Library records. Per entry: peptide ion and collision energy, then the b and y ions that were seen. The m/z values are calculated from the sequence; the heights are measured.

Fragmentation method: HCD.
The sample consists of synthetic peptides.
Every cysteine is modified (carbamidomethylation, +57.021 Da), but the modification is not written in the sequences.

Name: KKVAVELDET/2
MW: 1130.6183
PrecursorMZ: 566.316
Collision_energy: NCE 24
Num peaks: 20
120.07 28 y1
249.11 19 y2
257.20 7 b2
356.27 10 b3
364.14 10 y3
384.75 2 b7^2+
427.30 10 b4
442.27 35 b8^2+
477.22 7 y4
506.79 100 b9^2+
526.37 38 b5
606.26 14 y5
655.41 17 b6
705.33 2 y6
768.50 22 b7
776.37 3 y7
875.44 2 y8
883.52 41 b8
1003.53 4 y9
1012.57 27 b9

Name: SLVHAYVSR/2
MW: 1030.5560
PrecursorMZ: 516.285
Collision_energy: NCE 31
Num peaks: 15
175.12 7 y1
201.12 38 b2
262.15 4 y2
300.19 3 b3
361.22 6 y3
366.69 100 y6^2+
416.23 31 y7^2+
437.25 12 b4
472.77 5 y8^2+
508.29 8 b5
524.28 33 y4
595.32 86 y5
671.35 3 b6
732.38 73 y6
831.45 26 y7

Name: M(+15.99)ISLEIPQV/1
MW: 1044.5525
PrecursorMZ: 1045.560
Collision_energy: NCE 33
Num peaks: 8
246.14 12 y2
261.13 93 b2
343.20 100 y3
348.16 48 b3
456.28 11 y4
461.24 21 b4
590.29 81 b5
703.37 7 b6

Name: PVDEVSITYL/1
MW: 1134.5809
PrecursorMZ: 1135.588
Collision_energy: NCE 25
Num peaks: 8
197.13 5 b2
312.16 18 b3
441.20 63 b4
540.27 100 b5
627.30 64 b6
740.38 33 b7
841.43 54 b8
1004.49 28 b9

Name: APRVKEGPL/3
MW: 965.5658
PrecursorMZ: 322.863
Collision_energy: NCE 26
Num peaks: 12
132.10 3 y1
229.15 8 y2
286.18 3 y3
325.20 4 b3
369.72 36 b7^2+
399.75 4 y7^2+
418.24 4 b8^2+
424.27 2 b4
448.27 100 y8^2+
543.31 1 y5
552.36 2 b5
738.43 2 b7

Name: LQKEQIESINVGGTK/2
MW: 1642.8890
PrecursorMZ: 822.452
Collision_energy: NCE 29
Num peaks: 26
147.11 8 y1
242.15 41 b2
248.16 5 y2
305.18 6 y3
362.20 28 y4
370.24 7 b3
461.27 13 y5
499.29 33 b4
575.31 27 y6
592.32 2 b10^2+
627.35 11 b5
688.40 10 y7
701.88 100 y13^2+
740.43 12 b6
765.91 10 y14^2+
775.43 26 y8
869.47 6 b7
904.47 55 y9
956.50 2 b8
1017.56 35 y10
1069.59 4 b9
1145.62 36 y11
1183.63 2 b10
1274.66 53 y12
1282.70 4 b11
1402.75 28 y13

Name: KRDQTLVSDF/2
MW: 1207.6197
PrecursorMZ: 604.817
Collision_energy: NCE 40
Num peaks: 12
166.09 100 y1
281.11 43 y2
285.20 12 b2
315.17 9 b5^2+
371.71 15 b6^2+
400.23 16 b3
528.29 16 b4
629.34 29 b5
742.42 64 b6
841.49 32 b7
928.52 7 b8
1043.55 19 b9